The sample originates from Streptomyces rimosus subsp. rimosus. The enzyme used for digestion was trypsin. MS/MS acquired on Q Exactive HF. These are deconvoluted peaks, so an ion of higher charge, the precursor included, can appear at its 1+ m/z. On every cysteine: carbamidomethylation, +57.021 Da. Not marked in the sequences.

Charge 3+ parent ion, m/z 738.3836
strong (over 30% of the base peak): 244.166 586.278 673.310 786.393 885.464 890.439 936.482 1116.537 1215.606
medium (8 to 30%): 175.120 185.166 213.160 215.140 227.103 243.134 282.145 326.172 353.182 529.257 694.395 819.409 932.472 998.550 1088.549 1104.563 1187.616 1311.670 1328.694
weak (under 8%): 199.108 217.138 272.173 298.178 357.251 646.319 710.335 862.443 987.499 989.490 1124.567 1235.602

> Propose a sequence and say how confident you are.
VGLHPDEAAPEVIVISGPCPR 99%

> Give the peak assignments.
- y(1), 175.120
- VI-CO internal, 185.166
- PE-CO internal, 199.108
- VI internal, 213.160
- PE internal, 227.103
- y(2), 272.173
- PEV internal, 326.172
- y(4), 529.257
- y(5), 586.278
- y(6), 673.310
- y(7), 786.393
- b(8), 819.409
- a(9), 862.443
- y(8), 885.464
- b(9), 890.439
- b(10), 987.499
- y(9), 998.550
- a(11), 1088.549
- b(11), 1116.537
- a(12), 1187.616
- b(12), 1215.606
- b(13), 1328.694

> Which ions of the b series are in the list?
b8, b9, b10, b11, b12 and b13.

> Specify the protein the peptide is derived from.
Uncharacterized protein (SRIMR7_01220, A0ABY3YS39), residues 27 to 47.